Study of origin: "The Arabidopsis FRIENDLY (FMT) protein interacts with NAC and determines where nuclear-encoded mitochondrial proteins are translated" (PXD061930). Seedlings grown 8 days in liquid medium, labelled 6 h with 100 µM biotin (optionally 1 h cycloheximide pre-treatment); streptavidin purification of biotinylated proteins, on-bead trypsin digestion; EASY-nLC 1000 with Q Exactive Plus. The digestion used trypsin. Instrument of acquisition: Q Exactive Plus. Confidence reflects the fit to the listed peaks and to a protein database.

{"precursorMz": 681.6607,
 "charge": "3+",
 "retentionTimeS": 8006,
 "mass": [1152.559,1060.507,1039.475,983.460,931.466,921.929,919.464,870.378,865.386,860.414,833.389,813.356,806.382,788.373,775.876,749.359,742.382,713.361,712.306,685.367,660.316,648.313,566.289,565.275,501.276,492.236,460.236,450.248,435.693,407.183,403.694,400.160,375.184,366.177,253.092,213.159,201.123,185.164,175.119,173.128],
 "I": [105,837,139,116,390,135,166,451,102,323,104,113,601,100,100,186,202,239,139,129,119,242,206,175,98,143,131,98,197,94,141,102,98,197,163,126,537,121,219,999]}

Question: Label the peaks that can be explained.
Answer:
173.13 → a2
175.12 → y1
201.12 → b2
253.09 → internal DH
366.18 → internal LDH
375.18 → y6-CH4SO²⁺
400.16 → internal DHF
403.69 → y7-CH4SO²⁺
407.18 → y6²⁺
435.69 → y7²⁺
450.25 → y3
460.24 → y8-CH4SO²⁺
492.24 → y8²⁺
501.28 → y4-CH4SO
565.28 → y4
566.29 → b5
648.31 → y5-CH4SO
685.37 → a6
712.31 → y5
713.36 → b6
749.36 → y6-CH4SO
806.38 → y7-CH4SO
813.36 → y6
833.39 → y14-CH4SO²⁺
865.39 → y14²⁺
870.38 → y7
919.46 → y8-CH4SO
921.93 → y15²⁺
931.47 → b8
983.46 → y8
1060.51 → b9

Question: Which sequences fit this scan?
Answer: SLLDHFFAELGTM[Oxidation]DM[Oxidation]KR (99%)